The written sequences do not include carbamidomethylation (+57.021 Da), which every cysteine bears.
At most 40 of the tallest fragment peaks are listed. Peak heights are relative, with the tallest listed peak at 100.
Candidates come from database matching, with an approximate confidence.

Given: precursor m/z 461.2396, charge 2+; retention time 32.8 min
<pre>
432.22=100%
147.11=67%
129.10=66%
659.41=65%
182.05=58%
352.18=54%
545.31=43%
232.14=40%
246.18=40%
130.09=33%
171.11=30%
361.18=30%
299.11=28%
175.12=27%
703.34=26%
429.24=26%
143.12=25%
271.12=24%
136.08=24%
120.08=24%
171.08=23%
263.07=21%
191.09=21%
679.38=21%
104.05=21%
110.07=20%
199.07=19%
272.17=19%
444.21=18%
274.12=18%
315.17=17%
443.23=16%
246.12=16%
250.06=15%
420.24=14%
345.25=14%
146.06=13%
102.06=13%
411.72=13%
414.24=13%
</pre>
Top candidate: DM(+15.99)SNLVVK (confident)
PTMs: oxidation on M2
Monoisotopic mass: 920.4637 Da
Precursor error: +1.0 ppm
Cleavages seen: 4 of 7
From protein: Dihydrolipoyl dehydrogenase (lpdA, A0ABT6TFS5)
Ion assignments: 147.11 [y1]; 129.10 [y1-H2O]; 659.41 [y6]; 246.18 [y2]; 130.09 [y1-NH3]; 429.24 [p-CH4SO²⁺]; 263.07 [b2]; 104.05 [M immonium]; 199.07 [b2-CH4SO]; 315.17 [internal SNL]; 345.25 [y3]; 414.24 [internal SNLV]

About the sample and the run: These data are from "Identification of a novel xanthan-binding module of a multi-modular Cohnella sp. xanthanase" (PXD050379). Organism: Cohnella sp. Recorded for this sample: strain: 56 VKM B-36720; genome: JAZDQE000000000; material: culture supernatant (secretome); extract: in-gel tryptic digest. Protease used: trypsin. MS/MS on Q Exactive HF, fragmentation by HCD.